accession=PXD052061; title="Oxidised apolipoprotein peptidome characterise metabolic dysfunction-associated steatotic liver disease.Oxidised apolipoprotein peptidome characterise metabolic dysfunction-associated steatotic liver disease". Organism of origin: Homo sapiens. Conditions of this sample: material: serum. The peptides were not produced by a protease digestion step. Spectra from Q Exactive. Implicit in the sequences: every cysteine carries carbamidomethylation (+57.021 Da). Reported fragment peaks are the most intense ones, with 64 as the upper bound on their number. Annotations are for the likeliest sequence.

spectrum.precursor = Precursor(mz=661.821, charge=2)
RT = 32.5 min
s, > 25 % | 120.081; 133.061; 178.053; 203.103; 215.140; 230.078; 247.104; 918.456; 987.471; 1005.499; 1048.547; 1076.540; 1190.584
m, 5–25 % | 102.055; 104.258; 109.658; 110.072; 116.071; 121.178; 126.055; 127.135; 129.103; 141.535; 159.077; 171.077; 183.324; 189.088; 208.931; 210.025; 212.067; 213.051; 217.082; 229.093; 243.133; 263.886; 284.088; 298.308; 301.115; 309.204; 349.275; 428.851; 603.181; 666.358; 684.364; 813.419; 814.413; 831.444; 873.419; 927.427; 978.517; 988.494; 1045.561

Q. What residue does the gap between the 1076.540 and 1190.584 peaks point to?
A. For a gap of 114.044, the match is asparagine (N), with residue mass 114.043.

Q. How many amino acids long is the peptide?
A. Peptide length = 12 residues.

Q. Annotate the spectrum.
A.
133.061 → y_1
247.104 → y_2
243.133 → b_2
684.364 → b_6
831.444 → b_7
918.456 → b_8
1005.499 → b_9
1076.540 → b_10
1190.584 → b_11
229.093 → y_2-H2O
230.078 → y_2-NH3
301.115 → y_3-NH3
666.358 → b_6-H2O
813.419 → b_7-H2O
814.413 → b_7-NH3
987.471 → b_9-H2O
102.055 → a_1
215.140 → a_2
1048.547 → a_10
159.077 → int(SA)
120.081 → imm F

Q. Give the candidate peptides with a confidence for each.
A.
1. EILRGDFSSANN, 0.99